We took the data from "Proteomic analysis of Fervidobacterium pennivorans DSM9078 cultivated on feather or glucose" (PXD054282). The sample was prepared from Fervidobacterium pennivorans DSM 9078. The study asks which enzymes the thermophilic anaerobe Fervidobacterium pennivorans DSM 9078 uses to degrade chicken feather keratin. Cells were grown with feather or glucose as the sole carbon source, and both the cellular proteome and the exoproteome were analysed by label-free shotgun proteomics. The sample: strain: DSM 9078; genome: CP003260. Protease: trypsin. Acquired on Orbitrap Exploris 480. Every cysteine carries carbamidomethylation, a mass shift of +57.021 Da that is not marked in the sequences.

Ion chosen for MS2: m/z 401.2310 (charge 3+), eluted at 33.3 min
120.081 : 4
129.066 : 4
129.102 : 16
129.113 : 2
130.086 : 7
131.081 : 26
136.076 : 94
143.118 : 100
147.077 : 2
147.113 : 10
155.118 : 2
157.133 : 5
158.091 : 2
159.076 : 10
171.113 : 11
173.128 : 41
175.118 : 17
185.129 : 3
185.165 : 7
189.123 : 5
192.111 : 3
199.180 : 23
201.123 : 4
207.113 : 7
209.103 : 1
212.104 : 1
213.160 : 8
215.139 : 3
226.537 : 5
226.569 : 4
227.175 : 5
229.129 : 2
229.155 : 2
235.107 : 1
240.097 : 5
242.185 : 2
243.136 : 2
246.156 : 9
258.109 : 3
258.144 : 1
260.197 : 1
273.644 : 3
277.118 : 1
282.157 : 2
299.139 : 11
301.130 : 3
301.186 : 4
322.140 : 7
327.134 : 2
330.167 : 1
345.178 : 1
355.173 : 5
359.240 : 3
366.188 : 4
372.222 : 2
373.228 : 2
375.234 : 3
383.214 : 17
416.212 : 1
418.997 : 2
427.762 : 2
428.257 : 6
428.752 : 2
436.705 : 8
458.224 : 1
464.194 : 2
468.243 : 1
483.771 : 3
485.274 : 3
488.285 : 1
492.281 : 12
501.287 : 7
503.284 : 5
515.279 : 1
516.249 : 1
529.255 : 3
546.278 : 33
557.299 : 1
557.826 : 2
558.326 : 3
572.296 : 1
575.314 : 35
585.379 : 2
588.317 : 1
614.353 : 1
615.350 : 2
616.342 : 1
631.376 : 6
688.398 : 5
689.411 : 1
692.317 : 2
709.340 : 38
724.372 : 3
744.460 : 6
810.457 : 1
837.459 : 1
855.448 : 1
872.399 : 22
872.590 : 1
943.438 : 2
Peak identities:
147.113 → y1 +K
260.197 → y2 +I
503.284 → y4 +EN
631.376 → y5 +K
744.460 → y6 +L
501.287 → y8^2 +EQ
557.826 → y9^2 +L
372.222 → y9^3
201.123 → b2 +SL
330.167 → b3 +E
458.224 → b4 +Q
129.102 → y1-H2O
130.086 → y1-NH3
242.185 → y2-H2O
485.274 → y4-H2O
243.136 → y4-H2O^2
614.353 → y5-NH3
427.762 → y7-H2O^2
492.281 → y8-H2O^2
173.128 → a2
558.326 → y9^2 13C
Peptide candidates:
1. SLEQLKENIK - 98%
Mods: none | Elemental formula: C52H92N14O18 | Cleavages seen: 8 of 9 | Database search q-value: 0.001 | Peptide ends: one end was not made by the enzyme | Order not fixed by the main ion series: E7-N8